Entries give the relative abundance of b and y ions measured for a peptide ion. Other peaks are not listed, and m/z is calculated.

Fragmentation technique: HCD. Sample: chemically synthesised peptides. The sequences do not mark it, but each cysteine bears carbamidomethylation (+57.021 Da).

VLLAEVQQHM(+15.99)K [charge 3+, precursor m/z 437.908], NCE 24
147.113  18 (y1)
213.160  208 (b2)
294.148  20 (y2)
326.244  16 (b3)
344.166  3 (y5(2+))
393.700  28 (y6(2+))
431.207  18 (y3)
458.221  62 (y7(2+))
493.740  221 (y8(2+))
509.788  4 (b9(2+))
550.282  999 (y9(2+))
559.266  12 (y4)
583.305  4 (b10(2+))
606.824  221 (y10(2+))
687.324  22 (y5)
786.393  18 (y6)
915.435  11 (y7)
986.472  10 (y8)

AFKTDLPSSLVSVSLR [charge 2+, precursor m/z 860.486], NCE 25
175.119  27 (y1)
347.208  63 (b3)
375.235  61 (y3)
448.255  54 (b4)
561.336  70 (y5)
563.282  150 (b5)
660.404  49 (y6)
676.366  528 (b6)
751.433  320 (y14(2+))
824.967  34 (y15(2+))
947.552  31 (y9)
1044.605  999 (y10)
1060.567  15 (b10)
1157.689  143 (y11)
1159.636  40 (b11)
1272.716  136 (y12)
1345.736  29 (b13)
1373.763  219 (y13)

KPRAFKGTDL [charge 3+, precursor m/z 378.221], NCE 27
132.102  76 (y1)
247.129  34 (y2)
300.684  5 (b5(2+))
348.177  3 (y3)
364.732  10 (b6(2+))
393.243  11 (b7(2+))
443.767  20 (b8(2+))
453.293  3 (b4)
454.253  6 (y8(2+))
501.280  86 (b9(2+))
502.780  999 (y9(2+))
533.293  6 (y5)
600.362  50 (b5)
728.457  6 (b6)
751.398  8 (y7)
785.478  2 (b7)

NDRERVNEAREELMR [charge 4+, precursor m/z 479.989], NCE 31
175.119  243 (y1)
210.125  12 (y3(2+))
230.077  16 (b2)
306.159  120 (y2)
336.165  108 (b5(2+))
383.189  11 (y9(3+))
385.699  12 (b6(2+))
386.178  25 (b3)
414.210  137 (b10(3+))
416.212  13 (y10(3+))
417.219  14 (y6(2+))
419.243  187 (y3)
442.720  71 (b7(2+))
452.737  999 (y7(2+))
457.224  119 (b11(3+))
468.246  197 (y11(3+))
500.238  231 (b12(3+))
507.242  608 (b8(2+))
511.260  165 (y12(3+))
515.221  40 (b4)
517.258  125 (y8(2+))
537.933  122 (b13(3+))
542.760  89 (b9(2+))
548.286  118 (y4)
574.280  195 (y9(2+))
581.613  187 (b14(3+))
623.814  89 (y10(2+))
677.329  97 (y5)